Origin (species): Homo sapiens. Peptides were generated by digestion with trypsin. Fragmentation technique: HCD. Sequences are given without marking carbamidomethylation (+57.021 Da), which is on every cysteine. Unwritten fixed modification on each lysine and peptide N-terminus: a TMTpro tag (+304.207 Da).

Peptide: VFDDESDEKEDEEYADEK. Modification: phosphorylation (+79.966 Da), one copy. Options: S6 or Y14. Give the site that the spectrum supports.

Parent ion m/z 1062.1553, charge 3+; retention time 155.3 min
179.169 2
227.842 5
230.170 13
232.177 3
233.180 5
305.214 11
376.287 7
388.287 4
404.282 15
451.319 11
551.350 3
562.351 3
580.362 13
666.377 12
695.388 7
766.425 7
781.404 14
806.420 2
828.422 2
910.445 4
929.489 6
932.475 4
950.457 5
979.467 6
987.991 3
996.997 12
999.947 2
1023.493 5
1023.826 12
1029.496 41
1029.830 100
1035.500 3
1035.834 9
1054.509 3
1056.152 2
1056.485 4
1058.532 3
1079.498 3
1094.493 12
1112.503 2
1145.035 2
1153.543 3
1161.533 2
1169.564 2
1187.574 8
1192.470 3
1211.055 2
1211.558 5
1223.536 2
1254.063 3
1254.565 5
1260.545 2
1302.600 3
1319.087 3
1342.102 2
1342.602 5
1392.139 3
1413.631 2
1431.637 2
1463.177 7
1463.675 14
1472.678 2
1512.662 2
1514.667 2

Looking at y5 at 929.489, y11 2+ at 996.997 and y7 at 1187.574, the match is with S6, not with Y14. S6 carries the modification: VFDDES[+79.9663]DEKEDEEYADEK.

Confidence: 0.99
Annotation: 451.319: y1 | 580.362: y2 | 695.388: y3 | 766.425: y4 | 929.489: y5 | 1058.532: y6 | 1187.574: y7 | 1302.600: y8 | 1431.637: y9 | 932.475: y10 2+ | 996.997: y11 2+ | 1054.509: y12 2+ | 404.282: b1 | 551.350: b2 | 666.377: b3 | 781.404: b4 | 910.445: b5 | 1192.470: b7 | 562.351: y2-H2O | 1169.564: y7-H2O | 1413.631: y9-H2O | 987.991: y11-H2O 2+ | 1153.543: y14-H3PO4 2+ | 1211.055: y15-H3PO4 2+ | 1342.102: y17-H3PO4 2+ | 979.467: b6-H3PO4 | 1094.493: b7-H3PO4 | 1223.536: b8-H3PO4 | 828.422: b9-H3PO4 2+ | 950.457: b11-H3PO4 2+ | 1079.498: b13-H3PO4 2+ | 1254.063: b16-H3PO4 2+ | 376.287: a1 | 1029.496: precursor-H3PO4 3+ | 1056.152: precursor-H2O 3+ | 1056.485: precursor-NH3 3+ | 806.420: int DEKE | 305.214: cleaved tag | 1029.830: precursor-H3PO4 3+ isotope | 1211.558: y15-H3PO4 2+ isotope | 1254.565: b16-H3PO4 2+ isotope | 1342.602: y17-H3PO4 2+ isotope